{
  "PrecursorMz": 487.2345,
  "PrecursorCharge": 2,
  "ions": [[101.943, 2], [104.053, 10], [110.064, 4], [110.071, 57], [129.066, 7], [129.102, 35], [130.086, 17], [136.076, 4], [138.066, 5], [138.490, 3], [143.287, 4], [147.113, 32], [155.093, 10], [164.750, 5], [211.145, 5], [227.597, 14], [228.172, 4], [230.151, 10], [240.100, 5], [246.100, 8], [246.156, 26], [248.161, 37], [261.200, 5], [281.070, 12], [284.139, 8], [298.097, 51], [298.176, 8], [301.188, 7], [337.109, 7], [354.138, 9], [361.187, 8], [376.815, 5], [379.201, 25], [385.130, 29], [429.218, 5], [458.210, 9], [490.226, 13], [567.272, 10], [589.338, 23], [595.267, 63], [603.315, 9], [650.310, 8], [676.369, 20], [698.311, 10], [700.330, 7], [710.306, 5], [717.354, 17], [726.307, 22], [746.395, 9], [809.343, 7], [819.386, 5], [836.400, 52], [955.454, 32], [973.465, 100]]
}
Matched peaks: 147.11 y(1) +K, 248.16 y(2) +T, 379.20 y(3) +M, 589.34 y(5) +PI, 676.37 y(6) +S, 836.40 y(7) +C[Carbamidomethyl], 298.10 b(2) +HC[Carbamidomethyl], 385.13 b(3) +S, 595.27 b(5) +PI, 726.31 b(6) +M, 129.10 y(1)-H2O, 130.09 y(1)-NH3, 230.15 y(2)-H2O, 361.19 y(3)-H2O, 809.34 b(7)-H2O, 567.27 a(5), 698.31 a(6), 973.47 precursor, 211.15 int(PI), 298.18 int(SPI), 429.22 int(SPIM), 458.21 int(C[Carbamidomethyl]SPI), 104.05 imm. M, 110.07 imm. H
Ranking:
1) HC[Carbamidomethyl]SPIMTK, 0.99
PTMs: carbamidomethylation on C2
Formula: C40H68N12O12S2
Monoisotopic mass: 972.4521 Da
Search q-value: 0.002
Neutral mass: 972.454 Da
Order not fixed by the main ion series: P4-I5

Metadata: The sample comes from Drosophila melanogaster. The enzyme used for digestion was trypsin. MS/MS acquired on Orbitrap Fusion Lumos. Multiply charged fragments may be listed at their singly charged m/z, since the data were charge-deconvoluted.